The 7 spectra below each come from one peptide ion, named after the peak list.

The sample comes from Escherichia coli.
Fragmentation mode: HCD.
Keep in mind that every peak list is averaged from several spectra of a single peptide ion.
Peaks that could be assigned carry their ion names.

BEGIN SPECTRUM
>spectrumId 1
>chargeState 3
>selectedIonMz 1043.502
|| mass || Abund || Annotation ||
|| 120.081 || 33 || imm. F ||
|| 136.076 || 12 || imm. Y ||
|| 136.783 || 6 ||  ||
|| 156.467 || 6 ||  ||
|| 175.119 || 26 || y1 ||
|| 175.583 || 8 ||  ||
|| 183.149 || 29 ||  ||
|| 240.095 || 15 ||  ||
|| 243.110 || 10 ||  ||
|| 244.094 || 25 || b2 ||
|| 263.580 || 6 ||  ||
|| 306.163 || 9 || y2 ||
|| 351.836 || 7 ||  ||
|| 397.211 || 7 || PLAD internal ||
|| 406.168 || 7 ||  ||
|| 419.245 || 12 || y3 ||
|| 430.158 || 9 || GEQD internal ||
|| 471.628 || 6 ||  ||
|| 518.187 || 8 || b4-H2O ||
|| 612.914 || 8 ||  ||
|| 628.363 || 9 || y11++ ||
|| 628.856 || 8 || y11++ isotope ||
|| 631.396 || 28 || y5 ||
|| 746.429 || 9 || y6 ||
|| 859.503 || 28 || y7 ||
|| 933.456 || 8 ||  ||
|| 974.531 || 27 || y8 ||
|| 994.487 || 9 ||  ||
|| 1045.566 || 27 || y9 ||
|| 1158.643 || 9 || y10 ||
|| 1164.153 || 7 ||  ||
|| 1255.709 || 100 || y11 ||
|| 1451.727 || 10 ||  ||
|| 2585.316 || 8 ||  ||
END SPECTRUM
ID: QN(deam)YEEWFSFVGEQDLPLADLDVILMR
Assignment confidence: probable, 90%

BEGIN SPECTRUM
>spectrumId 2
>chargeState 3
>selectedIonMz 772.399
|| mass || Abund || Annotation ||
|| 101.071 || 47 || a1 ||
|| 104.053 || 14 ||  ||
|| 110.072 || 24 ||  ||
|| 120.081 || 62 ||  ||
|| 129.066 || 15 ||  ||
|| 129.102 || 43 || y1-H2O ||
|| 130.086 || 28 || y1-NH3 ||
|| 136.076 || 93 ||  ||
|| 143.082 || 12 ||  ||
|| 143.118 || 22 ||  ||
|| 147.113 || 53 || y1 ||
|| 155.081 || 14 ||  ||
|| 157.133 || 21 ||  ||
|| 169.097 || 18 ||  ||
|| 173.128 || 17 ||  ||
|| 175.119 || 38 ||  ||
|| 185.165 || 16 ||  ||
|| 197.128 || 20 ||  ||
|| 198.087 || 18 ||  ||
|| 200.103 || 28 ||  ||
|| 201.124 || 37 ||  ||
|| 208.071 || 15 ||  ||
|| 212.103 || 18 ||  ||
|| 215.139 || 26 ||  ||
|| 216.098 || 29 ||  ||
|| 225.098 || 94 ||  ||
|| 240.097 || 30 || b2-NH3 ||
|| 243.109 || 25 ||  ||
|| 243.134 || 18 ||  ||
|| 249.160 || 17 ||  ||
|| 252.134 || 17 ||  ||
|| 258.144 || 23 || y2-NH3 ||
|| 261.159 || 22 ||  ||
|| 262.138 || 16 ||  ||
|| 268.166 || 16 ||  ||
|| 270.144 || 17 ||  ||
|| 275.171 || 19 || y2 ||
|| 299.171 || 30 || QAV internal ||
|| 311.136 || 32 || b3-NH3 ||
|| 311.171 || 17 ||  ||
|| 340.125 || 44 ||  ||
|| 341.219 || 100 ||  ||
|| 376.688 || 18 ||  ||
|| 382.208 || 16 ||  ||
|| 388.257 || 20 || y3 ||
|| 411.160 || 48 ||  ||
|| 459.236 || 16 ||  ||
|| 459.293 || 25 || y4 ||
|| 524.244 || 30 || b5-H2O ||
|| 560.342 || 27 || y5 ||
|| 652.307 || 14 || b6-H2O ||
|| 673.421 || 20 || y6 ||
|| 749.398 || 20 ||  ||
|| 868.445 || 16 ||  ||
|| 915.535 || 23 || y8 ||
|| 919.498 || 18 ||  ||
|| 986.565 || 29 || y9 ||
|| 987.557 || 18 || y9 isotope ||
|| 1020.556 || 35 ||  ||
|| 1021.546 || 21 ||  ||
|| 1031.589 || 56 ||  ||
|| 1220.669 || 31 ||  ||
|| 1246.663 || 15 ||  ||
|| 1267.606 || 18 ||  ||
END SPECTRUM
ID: QQAVN(deam)QTATSDALANQLTALQK
Assignment confidence: probable, 85%

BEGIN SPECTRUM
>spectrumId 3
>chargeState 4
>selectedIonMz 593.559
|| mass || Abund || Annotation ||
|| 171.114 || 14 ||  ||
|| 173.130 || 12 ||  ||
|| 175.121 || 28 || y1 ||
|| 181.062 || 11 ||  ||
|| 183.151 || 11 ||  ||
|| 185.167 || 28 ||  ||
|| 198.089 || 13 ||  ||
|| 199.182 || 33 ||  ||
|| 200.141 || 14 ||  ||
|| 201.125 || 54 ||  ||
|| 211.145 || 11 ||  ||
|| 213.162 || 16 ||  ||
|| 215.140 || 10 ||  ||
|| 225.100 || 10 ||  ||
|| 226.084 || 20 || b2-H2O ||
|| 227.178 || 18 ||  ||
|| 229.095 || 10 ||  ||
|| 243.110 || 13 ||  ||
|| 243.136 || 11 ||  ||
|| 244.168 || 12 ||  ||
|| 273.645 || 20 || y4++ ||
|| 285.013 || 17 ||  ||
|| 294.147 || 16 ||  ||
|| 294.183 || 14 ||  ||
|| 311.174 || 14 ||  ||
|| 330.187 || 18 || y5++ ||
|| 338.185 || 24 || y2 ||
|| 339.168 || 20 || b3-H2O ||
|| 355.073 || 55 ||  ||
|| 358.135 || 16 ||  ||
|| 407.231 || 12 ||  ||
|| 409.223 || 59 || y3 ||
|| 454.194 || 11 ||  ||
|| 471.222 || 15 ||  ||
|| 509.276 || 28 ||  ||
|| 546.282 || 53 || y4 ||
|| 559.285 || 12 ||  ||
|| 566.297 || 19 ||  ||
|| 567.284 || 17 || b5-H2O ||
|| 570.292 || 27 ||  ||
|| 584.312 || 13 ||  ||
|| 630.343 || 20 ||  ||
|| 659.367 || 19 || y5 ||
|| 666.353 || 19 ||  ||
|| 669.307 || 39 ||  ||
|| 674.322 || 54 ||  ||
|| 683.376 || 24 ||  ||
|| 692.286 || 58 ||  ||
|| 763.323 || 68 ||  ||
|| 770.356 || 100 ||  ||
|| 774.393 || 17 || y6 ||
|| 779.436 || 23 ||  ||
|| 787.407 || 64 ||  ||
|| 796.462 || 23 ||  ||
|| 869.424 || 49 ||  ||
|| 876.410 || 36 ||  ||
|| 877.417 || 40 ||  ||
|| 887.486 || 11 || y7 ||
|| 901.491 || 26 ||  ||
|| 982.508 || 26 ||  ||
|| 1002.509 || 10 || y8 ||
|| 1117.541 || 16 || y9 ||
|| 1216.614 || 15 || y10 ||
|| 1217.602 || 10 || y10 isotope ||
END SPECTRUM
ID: QN(deam)LLDIESLKVDDLDIHAYR
Assignment confidence: secure, 99%

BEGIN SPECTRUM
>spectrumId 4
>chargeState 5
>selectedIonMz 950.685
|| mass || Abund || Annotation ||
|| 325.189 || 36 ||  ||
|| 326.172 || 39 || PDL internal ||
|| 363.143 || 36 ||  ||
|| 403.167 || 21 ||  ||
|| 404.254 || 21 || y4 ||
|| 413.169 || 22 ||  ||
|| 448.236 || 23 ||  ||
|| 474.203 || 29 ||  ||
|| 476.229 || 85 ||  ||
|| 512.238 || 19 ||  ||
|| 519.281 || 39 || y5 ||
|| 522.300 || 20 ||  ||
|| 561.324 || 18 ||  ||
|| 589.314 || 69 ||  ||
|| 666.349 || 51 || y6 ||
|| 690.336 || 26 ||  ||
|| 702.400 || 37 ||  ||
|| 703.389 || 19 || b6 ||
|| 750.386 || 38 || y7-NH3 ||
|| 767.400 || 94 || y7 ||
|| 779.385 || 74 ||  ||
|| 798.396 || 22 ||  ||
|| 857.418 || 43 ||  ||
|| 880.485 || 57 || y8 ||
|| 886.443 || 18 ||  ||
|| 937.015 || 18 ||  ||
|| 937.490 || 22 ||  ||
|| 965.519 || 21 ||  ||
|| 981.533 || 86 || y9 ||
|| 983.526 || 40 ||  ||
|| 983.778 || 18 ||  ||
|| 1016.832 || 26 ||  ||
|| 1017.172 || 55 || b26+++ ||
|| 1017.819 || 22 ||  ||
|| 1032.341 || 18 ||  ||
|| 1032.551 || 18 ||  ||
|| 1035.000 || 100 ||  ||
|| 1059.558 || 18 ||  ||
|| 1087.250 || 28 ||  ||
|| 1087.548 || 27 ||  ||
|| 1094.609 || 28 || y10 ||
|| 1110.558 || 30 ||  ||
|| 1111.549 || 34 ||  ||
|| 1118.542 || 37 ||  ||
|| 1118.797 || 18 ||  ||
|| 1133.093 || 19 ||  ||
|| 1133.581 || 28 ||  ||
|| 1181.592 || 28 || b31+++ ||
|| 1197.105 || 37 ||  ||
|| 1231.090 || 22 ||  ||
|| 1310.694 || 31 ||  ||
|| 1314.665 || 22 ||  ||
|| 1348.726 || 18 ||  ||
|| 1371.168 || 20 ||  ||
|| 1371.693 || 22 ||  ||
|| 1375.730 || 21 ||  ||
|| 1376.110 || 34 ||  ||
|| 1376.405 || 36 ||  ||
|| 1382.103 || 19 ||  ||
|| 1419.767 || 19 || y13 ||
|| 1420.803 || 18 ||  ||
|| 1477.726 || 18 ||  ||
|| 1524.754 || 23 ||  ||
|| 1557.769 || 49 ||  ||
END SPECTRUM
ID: Q(pyro)HN(deam)LIIFADEIYDKILYDDAEHHSIAPLAPDLLTITFN(deam)GLSK
Assignment confidence: probable, 90%

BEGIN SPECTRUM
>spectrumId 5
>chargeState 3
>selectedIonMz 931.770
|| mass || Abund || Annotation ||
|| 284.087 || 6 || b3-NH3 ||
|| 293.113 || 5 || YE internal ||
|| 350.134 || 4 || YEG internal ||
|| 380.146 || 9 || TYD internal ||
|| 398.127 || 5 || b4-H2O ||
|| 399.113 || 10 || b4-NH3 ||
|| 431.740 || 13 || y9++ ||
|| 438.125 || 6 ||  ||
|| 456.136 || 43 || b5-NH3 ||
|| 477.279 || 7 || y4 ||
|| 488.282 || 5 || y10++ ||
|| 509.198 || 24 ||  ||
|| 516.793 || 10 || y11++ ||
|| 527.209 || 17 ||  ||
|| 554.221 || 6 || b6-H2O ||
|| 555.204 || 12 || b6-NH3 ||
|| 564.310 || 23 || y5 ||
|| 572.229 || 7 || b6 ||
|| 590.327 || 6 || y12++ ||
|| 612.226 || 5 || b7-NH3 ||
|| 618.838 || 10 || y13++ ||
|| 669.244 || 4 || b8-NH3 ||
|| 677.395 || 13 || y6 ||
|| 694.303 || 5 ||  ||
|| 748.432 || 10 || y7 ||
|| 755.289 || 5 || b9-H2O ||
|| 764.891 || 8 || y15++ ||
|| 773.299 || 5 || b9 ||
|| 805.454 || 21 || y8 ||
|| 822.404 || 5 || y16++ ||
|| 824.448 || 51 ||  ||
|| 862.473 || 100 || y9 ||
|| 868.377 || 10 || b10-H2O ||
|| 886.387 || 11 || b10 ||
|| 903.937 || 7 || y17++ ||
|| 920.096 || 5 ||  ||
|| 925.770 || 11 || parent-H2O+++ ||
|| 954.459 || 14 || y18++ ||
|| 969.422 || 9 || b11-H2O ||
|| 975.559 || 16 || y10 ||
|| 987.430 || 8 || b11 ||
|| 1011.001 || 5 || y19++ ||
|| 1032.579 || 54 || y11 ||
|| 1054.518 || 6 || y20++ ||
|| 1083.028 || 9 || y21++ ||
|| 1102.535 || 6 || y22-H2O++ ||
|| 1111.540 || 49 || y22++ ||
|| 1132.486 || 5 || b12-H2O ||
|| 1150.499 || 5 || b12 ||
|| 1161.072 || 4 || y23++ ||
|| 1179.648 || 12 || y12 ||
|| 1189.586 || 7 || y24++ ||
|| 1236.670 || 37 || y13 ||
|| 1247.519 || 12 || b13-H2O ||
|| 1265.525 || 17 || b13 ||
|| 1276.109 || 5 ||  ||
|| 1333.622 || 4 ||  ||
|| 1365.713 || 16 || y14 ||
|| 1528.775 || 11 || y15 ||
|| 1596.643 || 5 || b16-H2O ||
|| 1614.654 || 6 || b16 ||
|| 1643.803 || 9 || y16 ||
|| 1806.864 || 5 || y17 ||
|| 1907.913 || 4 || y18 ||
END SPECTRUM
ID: QN(deam)GDGVGGSITYDYEGFGIGGAISSSKR
Assignment confidence: secure, 99%

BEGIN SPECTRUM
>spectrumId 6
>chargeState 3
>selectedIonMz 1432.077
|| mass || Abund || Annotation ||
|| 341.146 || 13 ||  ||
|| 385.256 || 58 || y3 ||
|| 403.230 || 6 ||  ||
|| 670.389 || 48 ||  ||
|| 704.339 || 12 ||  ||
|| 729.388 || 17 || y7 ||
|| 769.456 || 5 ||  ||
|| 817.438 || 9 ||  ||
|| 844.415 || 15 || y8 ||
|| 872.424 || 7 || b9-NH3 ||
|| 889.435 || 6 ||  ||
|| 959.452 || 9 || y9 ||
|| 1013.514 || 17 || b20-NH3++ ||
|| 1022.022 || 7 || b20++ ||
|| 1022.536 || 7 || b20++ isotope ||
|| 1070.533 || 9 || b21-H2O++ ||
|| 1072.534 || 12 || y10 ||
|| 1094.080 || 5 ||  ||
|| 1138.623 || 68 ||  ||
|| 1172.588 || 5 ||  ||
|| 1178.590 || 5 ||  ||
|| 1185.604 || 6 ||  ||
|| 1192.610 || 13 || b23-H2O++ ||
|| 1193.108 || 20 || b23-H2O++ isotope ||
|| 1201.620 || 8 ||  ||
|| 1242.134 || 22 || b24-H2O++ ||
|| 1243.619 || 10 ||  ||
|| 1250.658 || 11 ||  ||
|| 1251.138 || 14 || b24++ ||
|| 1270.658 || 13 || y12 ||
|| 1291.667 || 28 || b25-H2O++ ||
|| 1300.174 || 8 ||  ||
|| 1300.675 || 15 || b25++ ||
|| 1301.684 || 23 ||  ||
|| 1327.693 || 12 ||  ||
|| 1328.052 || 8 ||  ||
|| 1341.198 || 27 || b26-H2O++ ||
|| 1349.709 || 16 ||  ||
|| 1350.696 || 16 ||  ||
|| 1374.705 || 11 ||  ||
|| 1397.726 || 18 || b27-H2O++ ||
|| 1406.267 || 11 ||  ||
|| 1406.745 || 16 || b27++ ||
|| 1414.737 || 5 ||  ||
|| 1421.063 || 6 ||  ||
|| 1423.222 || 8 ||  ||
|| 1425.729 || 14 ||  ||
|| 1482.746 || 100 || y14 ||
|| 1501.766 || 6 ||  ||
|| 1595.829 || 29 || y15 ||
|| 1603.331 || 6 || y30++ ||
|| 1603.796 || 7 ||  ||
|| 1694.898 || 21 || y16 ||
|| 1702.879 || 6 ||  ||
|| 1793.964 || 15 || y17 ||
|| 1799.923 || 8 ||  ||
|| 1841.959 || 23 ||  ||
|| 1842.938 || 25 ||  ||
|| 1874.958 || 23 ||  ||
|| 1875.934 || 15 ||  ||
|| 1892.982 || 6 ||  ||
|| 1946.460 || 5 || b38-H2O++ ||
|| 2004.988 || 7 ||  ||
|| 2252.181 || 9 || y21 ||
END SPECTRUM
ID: QGEPLGLGHSILC(cam)ARPAIGDN(deam)PFVVVLPDVVIDDASADPLR
Assignment confidence: probable, 90%

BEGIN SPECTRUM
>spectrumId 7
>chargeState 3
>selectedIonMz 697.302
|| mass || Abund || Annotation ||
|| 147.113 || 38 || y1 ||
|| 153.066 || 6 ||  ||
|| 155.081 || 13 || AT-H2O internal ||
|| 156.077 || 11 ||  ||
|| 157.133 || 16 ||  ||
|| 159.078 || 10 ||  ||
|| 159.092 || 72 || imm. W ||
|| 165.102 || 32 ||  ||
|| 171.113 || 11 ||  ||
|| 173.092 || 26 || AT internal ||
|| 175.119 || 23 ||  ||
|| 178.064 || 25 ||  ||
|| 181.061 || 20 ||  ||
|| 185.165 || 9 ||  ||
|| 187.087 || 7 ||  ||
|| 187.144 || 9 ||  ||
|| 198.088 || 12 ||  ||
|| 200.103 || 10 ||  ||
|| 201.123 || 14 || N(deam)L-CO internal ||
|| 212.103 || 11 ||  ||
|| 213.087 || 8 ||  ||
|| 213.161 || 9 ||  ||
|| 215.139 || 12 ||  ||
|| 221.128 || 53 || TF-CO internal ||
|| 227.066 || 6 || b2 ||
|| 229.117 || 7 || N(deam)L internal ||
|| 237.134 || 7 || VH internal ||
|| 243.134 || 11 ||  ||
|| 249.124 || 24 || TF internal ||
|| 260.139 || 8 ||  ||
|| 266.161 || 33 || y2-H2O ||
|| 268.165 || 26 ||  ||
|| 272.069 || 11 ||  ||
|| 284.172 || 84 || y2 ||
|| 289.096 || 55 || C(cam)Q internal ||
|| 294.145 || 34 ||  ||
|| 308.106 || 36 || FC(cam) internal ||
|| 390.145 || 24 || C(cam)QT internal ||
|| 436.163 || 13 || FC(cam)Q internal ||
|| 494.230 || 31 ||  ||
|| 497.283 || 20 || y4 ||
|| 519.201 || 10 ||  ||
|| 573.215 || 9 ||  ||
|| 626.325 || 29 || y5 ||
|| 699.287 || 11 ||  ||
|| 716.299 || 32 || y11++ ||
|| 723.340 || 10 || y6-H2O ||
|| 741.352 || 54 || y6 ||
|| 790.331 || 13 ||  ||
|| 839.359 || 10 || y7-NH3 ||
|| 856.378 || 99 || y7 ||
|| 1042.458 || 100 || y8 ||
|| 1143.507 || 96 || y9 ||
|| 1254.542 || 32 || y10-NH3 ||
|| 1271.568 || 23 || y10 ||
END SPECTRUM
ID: Q(pyro)N(deam)LATFC(cam)QTWDDENVHK
Assignment confidence: secure, 99%